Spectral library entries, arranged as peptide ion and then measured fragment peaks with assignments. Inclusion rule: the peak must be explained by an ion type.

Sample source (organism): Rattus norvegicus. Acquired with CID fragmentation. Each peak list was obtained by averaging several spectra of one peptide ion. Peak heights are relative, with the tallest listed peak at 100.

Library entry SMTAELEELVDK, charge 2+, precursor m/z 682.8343
243.133 | 34 int. EL
262.133 | 53 y2
302.133 | 43 int. TAE
320.133 | 38 b3
361.200 | 36 y3
474.300 | 35 y4
502.200 | 25 b5-H2O
603.333 | 34 y5
673.833 | 68 prec-H2O(2+)
732.367 | 56 y6
845.467 | 72 y7
873.367 | 9 b8-H2O
956.467 | 21 y8-H2O
974.500 | 77 y8
986.467 | 14 b9-H2O
1004.467 | 21 b9
1045.533 | 60 y9
1146.600 | 100 y10
1218.533 | 10 b11
Match confidence: 0.99

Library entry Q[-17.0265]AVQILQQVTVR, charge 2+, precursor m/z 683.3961
228.133 | 28 int. VQ
299.167 | 31 int. AVQ
375.233 | 45 y3
410.200 | 62 b4
474.300 | 38 y4
523.300 | 62 b5
583.367 | 22 y10-H2O(2+)
602.367 | 42 y5
730.433 | 72 y6
764.433 | 18 b7
843.500 | 100 y7
892.467 | 17 b8
956.567 | 39 y8
991.567 | 25 b9
1084.667 | 20 y9
1092.600 | 15 b10
1173.667 | 15 b11-H2O
Match confidence: 0.99

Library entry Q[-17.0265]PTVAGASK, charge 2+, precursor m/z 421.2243
129.100 | 31 y1-H2O
310.133 | 23 b3
362.200 | 36 y4
391.200 | 26 b4-H2O
409.200 | 27 b4
412.200 | 15 prec-H2O(2+)
433.233 | 100 y5
532.300 | 30 y6
Match confidence: 0.99

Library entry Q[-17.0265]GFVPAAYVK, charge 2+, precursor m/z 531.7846
141.100 | 10 int. PA-CO
169.100 | 14 int. PA
240.133 | 28 int. PAA
288.133 | 7 a3
316.133 | 8 b3
324.700 | 10 y6(2+)
387.200 | 28 a4
403.200 | 20 int. PAAY
409.233 | 7 y3
415.200 | 20 b4
480.267 | 8 y4
502.267 | 8 int. PAAYV
551.333 | 7 y5
648.367 | 100 y6
654.333 | 3 b7
747.433 | 3 y7
817.367 | 3 b8
Match confidence: 0.99